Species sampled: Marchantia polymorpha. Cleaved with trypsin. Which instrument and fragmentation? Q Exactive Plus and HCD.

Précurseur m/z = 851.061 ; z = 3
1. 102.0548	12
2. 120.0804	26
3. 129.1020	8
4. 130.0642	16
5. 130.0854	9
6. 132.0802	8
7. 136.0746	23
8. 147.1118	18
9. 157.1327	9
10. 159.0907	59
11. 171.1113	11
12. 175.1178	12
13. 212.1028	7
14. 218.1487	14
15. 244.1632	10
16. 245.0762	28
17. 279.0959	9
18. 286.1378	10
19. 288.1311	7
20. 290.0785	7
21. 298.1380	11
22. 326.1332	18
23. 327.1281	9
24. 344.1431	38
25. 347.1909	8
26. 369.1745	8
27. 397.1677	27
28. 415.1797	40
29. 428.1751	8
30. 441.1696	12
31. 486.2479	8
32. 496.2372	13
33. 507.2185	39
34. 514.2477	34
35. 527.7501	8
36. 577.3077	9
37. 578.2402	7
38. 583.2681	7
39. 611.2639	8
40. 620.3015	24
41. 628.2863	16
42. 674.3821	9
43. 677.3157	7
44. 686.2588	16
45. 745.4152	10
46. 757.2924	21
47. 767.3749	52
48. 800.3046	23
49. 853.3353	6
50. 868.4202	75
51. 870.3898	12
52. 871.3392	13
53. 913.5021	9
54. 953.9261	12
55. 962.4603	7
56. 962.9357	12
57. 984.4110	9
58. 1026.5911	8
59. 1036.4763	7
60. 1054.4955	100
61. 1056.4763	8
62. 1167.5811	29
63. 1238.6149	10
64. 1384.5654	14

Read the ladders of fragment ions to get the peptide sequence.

Neutral precursor mass: 2550.161 Da, from m/z 851.061 at charge 3+.

Here is the y series, read from the C-terminus and starting from water plus a proton (19.018):
y1 147.1118: +128.0940 = K
y2 218.1487: +71.0369 = A
y3 347.1909: +129.0422 = E
y4 507.2185: +160.0276 = C(+57.02)
y5 620.3015: +113.0830 = L/I
y6 767.3749: +147.0734 = F
y7 868.4202: +101.0453 = T
y8 1054.4955: +186.0753 = W
y9 1167.5811: +113.0856 = L/I
y10 1238.6149: +71.0338 = A
From the last y ion to the whole peptide (MH+): 1312.55 = a gap, not read here

b-ion ladder, read starting at the N-terminus, from a single proton (1.007):
b2 245.0762: +244.0689 = tentatively D + E, or M(+15.99) + P, order unknown
b3 344.1431: +99.0669 = V
b4 415.1797: +71.0366 = A
b5 514.2477: +99.0680 = V
b6 628.2863: +114.0386 = N
b 1384.5654: +756.2791 = a gap, not read here

Across the two ladders, b 628.2863 to the complement of y 1238.6149: 685.27 = a gap, not read here

These singly charged ions give only part of the sequence: <gap 244.0689>VAVN<gap 685.27>ALWTFLC[+57.0215]EAK. L is written for L/I.

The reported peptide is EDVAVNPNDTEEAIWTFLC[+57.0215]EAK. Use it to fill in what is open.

- ED: calculated 244.070, observed 244.0689
- PNDTEE: calculated 685.255, observed 685.27
Its calculated mass is 2550.158 Da, and the precursor gives 2550.161.

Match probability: 0.99
Identified fragments: 102.0548 is a1 | 120.0804 is immonium F | 129.1020 is y1-H2O | 130.0854 is y1-NH3 | 147.1118 is y1 | 159.0907 is immonium W | 171.1113 is int VA | 212.1028 is int NP | 218.1487 is y2 | 245.0762 is b2 | 286.1378 is int DVA | 288.1311 is int WT | 290.0785 is int C[+57.0215]E | 326.1332 is b3-H2O | 327.1281 is int PND | 344.1431 is b3 | 347.1909 is y3 | 397.1677 is b4-H2O | 415.1797 is b4 | 428.1751 is int PNDT | 441.1696 is int NPND | 496.2372 is b5-H2O | 507.2185 is y4 | 514.2477 is b5 | 527.7501 is y8²⁺ | 611.2639 is b6-NH3 | 620.3015 is y5 | 628.2863 is b6 | 686.2588 is int PNDTEE | 767.3749 is y6 | 868.4202 is y7 | 953.9261 is y16-NH3²⁺ | 1036.4763 is y8-H2O | 1054.4955 is y8 | 1167.5811 is y9 | 1238.6149 is y10 | 1384.5654 is b13